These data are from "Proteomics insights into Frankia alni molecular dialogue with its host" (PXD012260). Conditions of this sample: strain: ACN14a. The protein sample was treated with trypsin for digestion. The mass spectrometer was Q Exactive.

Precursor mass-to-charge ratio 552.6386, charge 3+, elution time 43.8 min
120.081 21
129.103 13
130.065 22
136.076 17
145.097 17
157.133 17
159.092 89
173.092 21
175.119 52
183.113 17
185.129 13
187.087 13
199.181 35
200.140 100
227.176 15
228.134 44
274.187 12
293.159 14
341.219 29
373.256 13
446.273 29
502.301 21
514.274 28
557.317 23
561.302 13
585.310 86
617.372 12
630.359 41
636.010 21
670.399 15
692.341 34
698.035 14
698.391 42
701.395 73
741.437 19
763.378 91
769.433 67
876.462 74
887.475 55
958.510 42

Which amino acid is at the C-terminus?
Arginine (R)

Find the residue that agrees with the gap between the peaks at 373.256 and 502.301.
A difference of 129.045 is observed; it matches glutamate (E), residue mass 129.043.

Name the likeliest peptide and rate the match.
- RATGQALAWAQEVVR	0.99

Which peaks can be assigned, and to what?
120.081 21 unknown
129.103 13 unknown
130.065 22 unknown
136.076 17 unknown
145.097 17 int AT-CO
157.133 17 int AL-CO
159.092 89 imm. W
173.092 21 int AT
175.119 52 y1+
183.113 17 unknown
185.129 13 int AL
187.087 13 unknown
199.181 35 unknown
200.140 100 unknown
227.176 15 unknown
228.134 44 unknown
274.187 12 y2+
293.159 14 b6++
341.219 29 unknown
373.256 13 y3+
446.273 29 unknown
502.301 21 y4+
514.274 28 b5+
557.317 23 a6+
561.302 13 unknown
585.310 86 b6+
617.372 12 unknown
630.359 41 y5+
636.010 21 unknown
670.399 15 a7+
692.341 34 unknown
698.035 14 unknown
698.391 42 b7+
701.395 73 y6+
741.437 19 a8+
763.378 91 unknown
769.433 67 b8+
876.462 74 unknown
887.475 55 y7+
958.510 42 y8+
Likely also present: NLLAMDATVR, 2+, precursor 552.30. Ions: b2+ 228.134, b3+ 341.219, y4+ 446.273, y5+ 561.302, y6+ 692.341, y7+ 763.378, y8+ 876.462